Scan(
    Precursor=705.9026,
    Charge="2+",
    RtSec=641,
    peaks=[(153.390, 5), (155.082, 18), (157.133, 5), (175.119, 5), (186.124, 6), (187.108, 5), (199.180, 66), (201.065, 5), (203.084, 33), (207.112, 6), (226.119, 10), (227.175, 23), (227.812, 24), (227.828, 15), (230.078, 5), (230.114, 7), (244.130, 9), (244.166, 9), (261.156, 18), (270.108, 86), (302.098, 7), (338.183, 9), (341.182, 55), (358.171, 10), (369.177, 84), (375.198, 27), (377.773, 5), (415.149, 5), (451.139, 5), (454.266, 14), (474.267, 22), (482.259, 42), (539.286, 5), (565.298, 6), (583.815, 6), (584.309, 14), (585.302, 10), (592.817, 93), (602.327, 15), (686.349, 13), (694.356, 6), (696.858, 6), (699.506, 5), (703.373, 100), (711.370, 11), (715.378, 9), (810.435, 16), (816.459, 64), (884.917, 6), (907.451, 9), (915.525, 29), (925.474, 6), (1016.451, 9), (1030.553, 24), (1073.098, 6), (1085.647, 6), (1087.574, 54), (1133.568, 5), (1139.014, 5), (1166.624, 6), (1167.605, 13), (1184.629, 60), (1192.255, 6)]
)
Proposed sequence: ILPGDVITQVNNK
ID confidence: 0.99
Lower-ranked matches: none in contention
Modifications: none; Elemental formula: C62H107N17O20; Matched intensity: 72%; Backbone bonds with an ion: 10 of 12; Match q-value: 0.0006; Residues whose order the peaks leave open: N12-K13
Labelled peaks:
ion	m/z
PG internal	155.082
a2+	199.180
b2+	227.175
TQ internal	230.114
y2-NH3+	244.130
y2+	261.156
PGD internal	270.108
y3-NH3+	358.171
PGDV internal	369.177
y3+	375.198
y4+	474.267
PGDVI internal	482.259
y11-H2O++	583.815
y11-NH3++	584.309
y5-NH3+	585.302
y11++	592.817
y5+	602.327
y6-NH3+	686.349
y6+	703.373
y7+	816.459
y8+	915.525
y9+	1030.553
y10+	1087.574
y11-H2O+	1166.624
y11-NH3+	1167.605
y11+	1184.629

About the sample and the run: Digestion protease: trypsin. The instrument was Orbitrap Exploris 240.